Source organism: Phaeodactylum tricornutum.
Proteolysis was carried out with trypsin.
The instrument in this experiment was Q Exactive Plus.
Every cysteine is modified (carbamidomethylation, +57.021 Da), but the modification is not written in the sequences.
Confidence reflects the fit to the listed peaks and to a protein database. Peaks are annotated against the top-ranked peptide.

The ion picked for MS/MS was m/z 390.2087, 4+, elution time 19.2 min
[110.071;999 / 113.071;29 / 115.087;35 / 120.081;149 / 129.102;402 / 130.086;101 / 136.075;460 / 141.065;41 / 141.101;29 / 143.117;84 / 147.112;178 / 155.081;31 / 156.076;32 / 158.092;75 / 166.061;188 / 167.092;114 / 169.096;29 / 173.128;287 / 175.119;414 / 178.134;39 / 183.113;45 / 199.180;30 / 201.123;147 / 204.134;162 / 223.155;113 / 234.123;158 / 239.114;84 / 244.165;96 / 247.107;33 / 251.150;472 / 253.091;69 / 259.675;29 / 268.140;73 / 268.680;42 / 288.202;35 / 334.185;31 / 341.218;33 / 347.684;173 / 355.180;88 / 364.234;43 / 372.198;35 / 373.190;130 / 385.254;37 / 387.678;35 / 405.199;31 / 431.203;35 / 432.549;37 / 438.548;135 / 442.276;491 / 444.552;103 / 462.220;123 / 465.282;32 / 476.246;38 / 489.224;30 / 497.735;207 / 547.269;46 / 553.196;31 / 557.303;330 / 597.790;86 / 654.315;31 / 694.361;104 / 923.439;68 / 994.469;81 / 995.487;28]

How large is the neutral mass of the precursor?
1556.806 Da = 4 × (m/z − 1.00728).

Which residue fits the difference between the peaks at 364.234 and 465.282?
A gap of 101.048 fits threonine (T), residue mass 101.048.

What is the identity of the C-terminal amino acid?
Arginine (R).

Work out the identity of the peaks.
175.119	y1 +R
288.202	y2 +I
385.254	y3 +P
442.276	y4 +G
557.303	y5 +D
694.361	y6 +H
347.684	y6 2+
405.199	y7 2+ +D
923.439	y8 +N
462.220	y8 2+
994.469	y9 +A
497.735	y9 2+
547.269	y10 2+ +V
597.790	y11 2+ +T
444.552	y12 3+ +H
364.234	b3 +LLH
465.282	b4 +T
158.092	y1-NH3
489.224	y9-NH3 2+
199.180	a2
155.081	internal GP
173.128	internal TV-CO
183.113	internal TV-H2O
201.123	internal TV
223.155	internal LH-CO
239.114	internal HT
251.150	internal LH
253.091	internal DH
110.071	immonium H

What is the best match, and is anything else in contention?
LLHTVANDHDGPIR
Chance of being right: 99%

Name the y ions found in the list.
y1, y2, y3, y4, y5, y6, y7, y8, y9, y10, y11 and y12.

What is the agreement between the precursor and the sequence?
Computed m/z 390.2088, giving -0.2 ppm error.

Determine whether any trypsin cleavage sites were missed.
None.